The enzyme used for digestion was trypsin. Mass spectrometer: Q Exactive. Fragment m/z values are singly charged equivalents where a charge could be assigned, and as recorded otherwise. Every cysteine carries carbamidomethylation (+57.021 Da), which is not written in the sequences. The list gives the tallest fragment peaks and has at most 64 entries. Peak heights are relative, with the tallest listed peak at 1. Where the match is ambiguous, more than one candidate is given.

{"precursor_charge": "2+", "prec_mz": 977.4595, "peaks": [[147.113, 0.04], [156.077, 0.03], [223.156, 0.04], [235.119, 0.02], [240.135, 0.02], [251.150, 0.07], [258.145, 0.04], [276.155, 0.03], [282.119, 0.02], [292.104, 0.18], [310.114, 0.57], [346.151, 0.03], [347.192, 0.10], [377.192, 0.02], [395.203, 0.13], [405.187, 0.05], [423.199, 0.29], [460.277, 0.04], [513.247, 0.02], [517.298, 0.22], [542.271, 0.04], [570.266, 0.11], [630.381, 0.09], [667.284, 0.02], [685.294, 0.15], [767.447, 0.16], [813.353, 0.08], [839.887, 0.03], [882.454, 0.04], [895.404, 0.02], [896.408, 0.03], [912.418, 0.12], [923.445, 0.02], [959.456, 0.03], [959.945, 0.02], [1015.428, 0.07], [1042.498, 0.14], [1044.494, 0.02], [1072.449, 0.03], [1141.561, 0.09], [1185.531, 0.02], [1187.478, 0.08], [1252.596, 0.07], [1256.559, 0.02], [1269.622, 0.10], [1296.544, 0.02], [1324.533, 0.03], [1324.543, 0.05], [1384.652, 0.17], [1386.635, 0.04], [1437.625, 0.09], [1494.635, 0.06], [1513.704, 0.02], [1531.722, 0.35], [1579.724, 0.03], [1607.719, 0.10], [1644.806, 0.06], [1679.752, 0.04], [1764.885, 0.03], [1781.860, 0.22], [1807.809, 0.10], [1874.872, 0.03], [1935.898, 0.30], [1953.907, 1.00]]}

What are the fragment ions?
y1 147.113
y2 276.155
y3 347.192
y4 460.277
y5 517.298
y6 630.381
y7 767.447
y9 1042.498
y10 1141.561
y11 1269.622
y12 1384.652
y13 1531.722
y14 1644.806
y15 1781.860
b3 310.114
b4 423.199
b5 570.266
b6 685.294
b7 813.353
b8 912.418
b9 1072.449
b10 1187.478
b11 1324.533
b12 1437.625
b13 1494.635
b14 1607.719
b15++ 839.887
b16 1807.809
y2-H2O 258.145
y11-NH3 1252.596
y13-H2O 1513.704
b3-H2O 292.104
b4-H2O 405.187
b6-H2O 667.284
a3 282.119
a4 395.203
a5 542.271
a11 1296.544
a14 1579.724
prec 1953.907
int HL-CO 223.156
int HL 251.150
int DHLF 513.247

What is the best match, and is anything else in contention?
GDHLFDQVCDHIGLAEK
Estimated probability: 99%

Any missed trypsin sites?
No, none.